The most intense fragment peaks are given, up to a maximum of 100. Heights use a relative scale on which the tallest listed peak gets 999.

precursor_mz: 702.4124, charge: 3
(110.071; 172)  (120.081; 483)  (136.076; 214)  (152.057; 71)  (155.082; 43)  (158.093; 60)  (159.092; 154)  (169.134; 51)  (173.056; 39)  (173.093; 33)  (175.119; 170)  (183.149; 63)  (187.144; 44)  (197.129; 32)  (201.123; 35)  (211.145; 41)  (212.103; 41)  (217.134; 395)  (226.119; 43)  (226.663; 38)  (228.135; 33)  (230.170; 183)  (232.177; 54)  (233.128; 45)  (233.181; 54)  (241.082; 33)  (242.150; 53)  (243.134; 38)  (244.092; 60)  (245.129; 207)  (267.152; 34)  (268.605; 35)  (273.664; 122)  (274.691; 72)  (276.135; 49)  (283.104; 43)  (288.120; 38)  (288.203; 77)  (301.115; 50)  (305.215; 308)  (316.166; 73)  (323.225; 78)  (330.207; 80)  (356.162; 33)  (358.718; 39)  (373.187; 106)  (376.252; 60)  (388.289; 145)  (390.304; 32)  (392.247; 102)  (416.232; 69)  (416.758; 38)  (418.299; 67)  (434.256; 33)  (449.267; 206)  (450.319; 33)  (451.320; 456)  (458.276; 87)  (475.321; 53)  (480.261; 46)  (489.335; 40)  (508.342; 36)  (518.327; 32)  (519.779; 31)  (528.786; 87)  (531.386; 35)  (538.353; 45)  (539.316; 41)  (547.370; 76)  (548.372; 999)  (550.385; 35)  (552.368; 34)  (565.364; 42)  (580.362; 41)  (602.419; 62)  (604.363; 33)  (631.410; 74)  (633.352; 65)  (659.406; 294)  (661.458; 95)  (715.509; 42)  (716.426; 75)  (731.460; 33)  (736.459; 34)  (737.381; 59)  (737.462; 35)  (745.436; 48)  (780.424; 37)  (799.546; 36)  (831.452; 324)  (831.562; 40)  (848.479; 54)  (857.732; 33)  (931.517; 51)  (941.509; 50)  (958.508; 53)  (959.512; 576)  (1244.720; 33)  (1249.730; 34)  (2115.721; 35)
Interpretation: (+304.21)-SGPLGDQPFAGLLPK(+304.21)
Match probability: 0.99
PTMs: a TMTpro tag on the N-terminus and a TMTpro tag on K15
Monoisotopic mass: 2104.2178 Da
Bond coverage: 10 of 14
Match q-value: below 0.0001
Protein match: Mitochondrial mRNA pseudouridine synthase RPUSD3 (RPUSD3, Q6P087)
Protein's organism: Homo sapiens
Identified fragments:
Imm-F	120.081
int(GP)	155.082
int(GD)	173.056
int(PL-28)	183.149
int(PL)	211.145
int(PF-28)	217.134
int(QP)	226.119
int(AGL)	242.150
int(DQ)	244.092
int(PF)	245.129
y2(2+)	274.691
int(FAG)	276.135
int(GDQ)	301.115
intact tag	305.215
int(PFA)	316.166
int(QPF)	373.187
b1	392.247
b2	449.267
y1	451.320
a3	518.327
y2	548.372
a4	631.410
b4	659.406
y3	661.458
b5	716.426
b6	831.452
y5	831.562
a7	931.517
b7-18	941.509
b7	959.512

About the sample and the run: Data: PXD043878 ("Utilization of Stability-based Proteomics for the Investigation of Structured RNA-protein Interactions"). Origin (species): Homo sapiens. Sample conditions: strain: LNCaP; material: nuclear lysate. The enzyme used for digestion was trypsin. Mass spectrometer Orbitrap Exploris 480, fragmentation HCD.